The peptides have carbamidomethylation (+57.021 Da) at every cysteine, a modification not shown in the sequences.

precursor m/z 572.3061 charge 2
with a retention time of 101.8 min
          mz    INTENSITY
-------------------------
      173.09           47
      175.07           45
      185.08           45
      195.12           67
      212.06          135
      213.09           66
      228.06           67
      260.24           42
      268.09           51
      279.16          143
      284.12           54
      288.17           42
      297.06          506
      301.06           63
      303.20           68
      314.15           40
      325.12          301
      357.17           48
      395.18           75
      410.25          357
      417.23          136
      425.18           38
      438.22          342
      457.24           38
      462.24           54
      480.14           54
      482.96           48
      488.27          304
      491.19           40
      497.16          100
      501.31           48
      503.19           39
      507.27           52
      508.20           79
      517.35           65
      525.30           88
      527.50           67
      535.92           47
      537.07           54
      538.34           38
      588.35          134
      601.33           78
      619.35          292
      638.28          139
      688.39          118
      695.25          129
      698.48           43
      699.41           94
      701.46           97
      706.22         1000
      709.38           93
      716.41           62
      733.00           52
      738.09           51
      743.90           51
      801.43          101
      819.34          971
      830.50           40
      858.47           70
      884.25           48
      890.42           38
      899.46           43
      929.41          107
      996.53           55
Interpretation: GPGILSMANAGR
How sure: very strong, 99%
Elemental formula: C47H82N16O15S; Calculated mass: 1142.5866 Da; Backbone bonds with an ion: 8 of 11; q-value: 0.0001
Interpreted peaks:
175.07 → y1 +R
303.20 → y3 +AG
417.23 → y4 +N
488.27 → y5 +A
619.35 → y6 +M
706.22 → y7 +S
819.34 → y8 +L
212.06 → b3 +GPG
325.12 → b4 +I
438.22 → b5 +L
525.30 → b6 +S
801.43 → y8-H2O
507.27 → b6-H2O
638.28 → b7-H2O
709.38 → b8-H2O
297.06 → a4
699.41 → a8
410.25 → y8²⁺ or a5

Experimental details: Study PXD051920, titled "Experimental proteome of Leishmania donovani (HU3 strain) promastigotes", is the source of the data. The specimen is from Leishmania donovani. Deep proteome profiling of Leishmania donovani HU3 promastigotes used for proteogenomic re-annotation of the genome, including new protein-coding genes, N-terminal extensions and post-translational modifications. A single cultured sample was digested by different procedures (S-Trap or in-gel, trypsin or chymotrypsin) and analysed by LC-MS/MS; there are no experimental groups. Conditions of this sample: strain: HU3; material: promastigote cells; time: mid-logarithmic growth phase; medium: RPMI with 10% fetal bovine serum and hemin. Proteins were digested with trypsin. Instrument for these spectra: LTQ Orbitrap Velos. The fragment scans are low resolution (about ±0.5 m/z).